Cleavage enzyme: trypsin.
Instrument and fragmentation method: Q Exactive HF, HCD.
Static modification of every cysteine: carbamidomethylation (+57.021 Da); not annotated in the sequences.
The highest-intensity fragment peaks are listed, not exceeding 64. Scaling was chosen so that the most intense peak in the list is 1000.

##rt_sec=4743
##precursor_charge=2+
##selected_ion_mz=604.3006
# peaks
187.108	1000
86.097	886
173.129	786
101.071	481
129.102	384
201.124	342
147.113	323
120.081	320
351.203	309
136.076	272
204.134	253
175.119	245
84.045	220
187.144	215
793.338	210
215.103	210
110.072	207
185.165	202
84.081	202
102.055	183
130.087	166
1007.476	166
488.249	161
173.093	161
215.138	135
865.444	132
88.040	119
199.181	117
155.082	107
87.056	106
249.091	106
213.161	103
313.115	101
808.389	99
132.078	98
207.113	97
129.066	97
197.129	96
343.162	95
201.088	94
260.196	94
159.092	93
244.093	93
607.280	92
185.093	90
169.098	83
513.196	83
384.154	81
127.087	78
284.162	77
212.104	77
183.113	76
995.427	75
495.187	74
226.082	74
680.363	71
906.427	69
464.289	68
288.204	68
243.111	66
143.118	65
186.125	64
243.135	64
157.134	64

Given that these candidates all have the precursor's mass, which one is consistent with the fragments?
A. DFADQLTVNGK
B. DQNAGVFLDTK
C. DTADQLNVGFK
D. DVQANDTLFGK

Choice D, DVQANDTLFGK. Ion matches (b and y): 2 for A, 2 for B, 2 for C and 8 for D.

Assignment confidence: 99%
Annotation: y1+ (147.113), y2+ (204.134), y3+ (351.203), y4+ (464.289), y6+ (680.363), y8+ (865.444), b2+ (215.103), b3+ (343.162), y1-H2O+ (129.102), y1-NH3+ (130.087), y2-H2O+ (186.125), y9-H2O++ (488.249), a1+ (88.040), a2+ (187.108), Imm-Q-NH3 (84.045), Imm-K-NH3 (84.081), Imm-L/I (86.097), Imm-N (87.056), Imm-Q (101.071), Imm-F (120.081)